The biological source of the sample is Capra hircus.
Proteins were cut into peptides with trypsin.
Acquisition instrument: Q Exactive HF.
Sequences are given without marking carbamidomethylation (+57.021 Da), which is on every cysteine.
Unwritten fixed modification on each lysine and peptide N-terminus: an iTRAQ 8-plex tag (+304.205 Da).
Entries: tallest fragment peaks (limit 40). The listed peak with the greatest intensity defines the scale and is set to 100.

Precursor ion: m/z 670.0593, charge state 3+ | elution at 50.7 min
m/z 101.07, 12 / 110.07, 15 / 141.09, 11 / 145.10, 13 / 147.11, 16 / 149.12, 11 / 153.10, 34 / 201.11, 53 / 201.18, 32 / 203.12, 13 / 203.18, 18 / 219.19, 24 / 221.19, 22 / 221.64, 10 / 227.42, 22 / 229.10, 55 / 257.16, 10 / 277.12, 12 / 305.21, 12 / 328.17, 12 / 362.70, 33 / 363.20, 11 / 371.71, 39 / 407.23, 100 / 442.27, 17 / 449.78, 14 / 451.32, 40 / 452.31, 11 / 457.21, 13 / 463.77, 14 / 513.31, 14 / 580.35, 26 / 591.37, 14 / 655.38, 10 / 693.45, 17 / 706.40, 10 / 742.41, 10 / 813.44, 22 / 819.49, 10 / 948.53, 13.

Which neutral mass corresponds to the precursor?
The value is 2007.156 Da, the product of (m/z − 1.00728) and 3.

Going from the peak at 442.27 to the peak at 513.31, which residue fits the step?
Here the gap is 71.04, a match for alanine (A) with its residue mass of 71.04.

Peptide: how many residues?
The peptide is 12 residues long.

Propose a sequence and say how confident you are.
HATQAIFEILEK
Match confidence: secure
Other candidates: none

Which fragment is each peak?
immonium Q = 101.07, immonium H = 110.07, b1^2+ = 221.64, b2^2+ = 257.16, FE internal = 277.12, intact tag = 305.21, b4-18^2+ = 362.70, b4-17^2+ = 363.20, b4^2+ = 371.71, b5^2+ = 407.23, b1 = 442.27, y1 = 451.32, b6^2+ = 463.77, b2 = 513.31, y2 = 580.35, y3 = 693.45, b10-17^2+ = 706.40, b4 = 742.41, b5 = 813.44

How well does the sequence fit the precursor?
By calculation the m/z is 670.0611, which means an error of -2.7 ppm.